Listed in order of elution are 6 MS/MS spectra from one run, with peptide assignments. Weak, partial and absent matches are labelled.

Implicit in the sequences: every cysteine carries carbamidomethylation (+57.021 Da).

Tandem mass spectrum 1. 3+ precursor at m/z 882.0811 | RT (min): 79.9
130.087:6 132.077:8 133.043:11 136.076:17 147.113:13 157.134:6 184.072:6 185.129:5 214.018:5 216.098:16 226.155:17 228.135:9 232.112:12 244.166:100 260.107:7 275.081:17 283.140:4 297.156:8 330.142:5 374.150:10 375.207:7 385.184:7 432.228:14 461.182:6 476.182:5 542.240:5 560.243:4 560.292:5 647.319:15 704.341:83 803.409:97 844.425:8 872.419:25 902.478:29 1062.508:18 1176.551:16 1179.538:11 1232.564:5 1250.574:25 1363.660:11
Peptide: no peptide assigned

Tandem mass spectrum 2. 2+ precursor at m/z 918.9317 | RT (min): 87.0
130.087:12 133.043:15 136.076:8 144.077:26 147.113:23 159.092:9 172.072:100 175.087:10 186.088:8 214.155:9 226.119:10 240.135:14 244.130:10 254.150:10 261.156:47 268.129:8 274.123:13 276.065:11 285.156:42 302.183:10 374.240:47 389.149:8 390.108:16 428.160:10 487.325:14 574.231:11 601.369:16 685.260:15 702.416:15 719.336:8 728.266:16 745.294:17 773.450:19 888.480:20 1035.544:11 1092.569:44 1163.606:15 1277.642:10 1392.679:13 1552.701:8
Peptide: (carb)-QLCDNAGFDATNILNK
How sure: more likely than not
Peak identities:
b1	172.072
y3	374.240
y2	261.156
y10	1092.569
b2	285.156
a1	144.077
y1	147.113
y8	888.480
y7	773.450
b6	745.294
y5	601.369
b6-NH3	728.266
internal CDN	390.108
C(cam) immonium	133.043
y6	702.416
y11	1163.606
y4	487.325
internal LC	274.123
y13	1392.679
y1-NH3	130.087
y9	1035.544
internal CD	276.065
y12	1277.642
b3-NH3	428.160
y2-NH3	244.130
internal LCD	389.149
y14	1552.701
b2-NH3	268.129
internal NA	186.088

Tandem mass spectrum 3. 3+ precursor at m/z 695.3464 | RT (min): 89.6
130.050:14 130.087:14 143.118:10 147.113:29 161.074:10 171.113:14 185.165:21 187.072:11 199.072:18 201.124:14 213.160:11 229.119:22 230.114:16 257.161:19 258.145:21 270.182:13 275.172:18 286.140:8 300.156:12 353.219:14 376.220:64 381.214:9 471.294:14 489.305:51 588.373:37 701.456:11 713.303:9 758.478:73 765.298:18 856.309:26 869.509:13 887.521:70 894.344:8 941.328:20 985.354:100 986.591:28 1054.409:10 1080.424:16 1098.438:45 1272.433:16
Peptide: LGGTIDDCELVEGLVLTQK and an aluminium ion in place of three protons (+23.958 Da), position not fixed by the fragments
How sure: highly likely
Peak identities:
b9	985.354
y7	758.478
y8	887.521
y3	376.220
y4	489.305
b10	1098.438
y5	588.373
y1	147.113
y9	986.591
b8	856.309
internal VE	229.119
internal LV-CO	185.165
y2-NH3	258.145
y2-H2O	257.161
y2	275.172
internal TQ	230.114
b10-H2O	1080.424
internal VE-CO	201.124
y4-H2O	471.294
y1-NH3	130.087
b2	171.113
internal GLV	270.182
y8-H2O	869.509
internal EGL	300.156
y6	701.456
internal EG	187.072
internal LV	213.160
a2	143.118
internal VEG	286.140

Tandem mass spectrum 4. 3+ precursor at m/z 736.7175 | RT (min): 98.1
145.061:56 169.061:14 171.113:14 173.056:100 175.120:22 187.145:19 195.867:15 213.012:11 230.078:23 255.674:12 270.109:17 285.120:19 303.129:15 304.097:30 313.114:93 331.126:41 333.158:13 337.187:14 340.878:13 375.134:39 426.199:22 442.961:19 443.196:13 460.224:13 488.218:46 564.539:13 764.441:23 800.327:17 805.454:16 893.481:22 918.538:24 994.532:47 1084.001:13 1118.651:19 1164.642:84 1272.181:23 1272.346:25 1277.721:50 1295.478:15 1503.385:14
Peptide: (carb)-EGTIGDMAILGITESFQVKR
How sure: about even
Peak identities:
b1	173.056
b3-H2O	313.114
y10	1164.642
a1	145.061
y11	1277.721
y8	994.532
b3	331.126
internal GDMA	375.134
internal GDM	304.097
y6	764.441
b2	230.078
b4-H2O	426.199
y1	175.120
y7	893.481
b8-H2O	800.327
a3	303.129
internal IG	171.113

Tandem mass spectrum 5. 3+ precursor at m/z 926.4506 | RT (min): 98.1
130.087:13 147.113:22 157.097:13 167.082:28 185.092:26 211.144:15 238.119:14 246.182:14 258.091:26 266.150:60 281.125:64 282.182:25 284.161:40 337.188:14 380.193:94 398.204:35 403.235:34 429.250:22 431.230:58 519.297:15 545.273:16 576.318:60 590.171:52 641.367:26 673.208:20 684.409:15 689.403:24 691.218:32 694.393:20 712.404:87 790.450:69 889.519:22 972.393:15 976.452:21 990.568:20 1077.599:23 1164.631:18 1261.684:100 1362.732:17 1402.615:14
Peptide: (carb)-APSVFPLAPCCGDTPSSTVTLGCLVK
How sure: more likely than not
Peak identities:
y12	1261.684
b4-H2O	380.193
y7	790.450
b3-H2O	281.125
internal PSV-H2O	266.150
y5	576.318
internal PSVF	431.230
internal PCCGD	590.171
internal PSV	284.161
b4	398.204
internal PCCGDT	691.218
internal PS-H2O	167.082
internal PS	185.092
internal PC	258.091
internal PSVFPL	641.367
internal PLA	282.182
y6	689.403
y10	1077.599
y1	147.113
internal FPLA	429.250
y8	889.519
y18^2	976.452
y9	990.568
y11	1164.631
y13	1362.732
b5	545.273
y4	519.297
internal PL	211.144
y2	246.182
internal PS-CO	157.097
y1-NH3	130.087

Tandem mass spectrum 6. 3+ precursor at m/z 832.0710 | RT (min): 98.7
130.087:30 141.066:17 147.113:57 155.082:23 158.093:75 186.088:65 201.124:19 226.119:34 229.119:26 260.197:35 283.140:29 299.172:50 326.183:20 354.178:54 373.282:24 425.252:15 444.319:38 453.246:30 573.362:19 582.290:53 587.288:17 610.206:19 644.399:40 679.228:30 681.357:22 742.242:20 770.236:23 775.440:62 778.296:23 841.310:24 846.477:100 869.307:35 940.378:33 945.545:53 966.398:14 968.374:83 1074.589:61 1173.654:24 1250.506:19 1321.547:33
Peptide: NAIDDGCVVPGAGAVEVAMAEALIK with an aluminium ion in place of three protons (+23.958 Da); the site is not settled
How sure: highly likely
Peak identities:
y8	846.477
b9	968.374
a2	158.093
b2	186.088
y7	775.440
y10	1074.589
y1	147.113
internal PGAGA	354.178
y9	945.545
b3	299.172
y6	644.399
y4	444.319
y2	260.197
b8	869.307
internal PGA	226.119
a9	940.378
b14	1321.547
internal PGAGAV	453.246
y1-NH3	130.087
internal PGAG	283.140
internal ID	229.119
y11	1173.654
y3	373.282
a8	841.310
internal PG	155.082
b7	770.236
a7	742.242
b6	610.206
y5	573.362
internal ID-CO	201.124
b13	1250.506

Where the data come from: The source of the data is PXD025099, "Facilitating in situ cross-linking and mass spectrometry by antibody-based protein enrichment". The sample was obtained from Homo sapiens. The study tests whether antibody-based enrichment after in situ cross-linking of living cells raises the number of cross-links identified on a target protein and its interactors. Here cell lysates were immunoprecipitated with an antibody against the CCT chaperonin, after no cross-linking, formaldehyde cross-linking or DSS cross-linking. The sample: treatment: no cross-linker; extract: anti-CCT antibody immunoprecipitation. Protease used: trypsin. Precursors were fragmented using HCD; instrument: Q Exactive HF.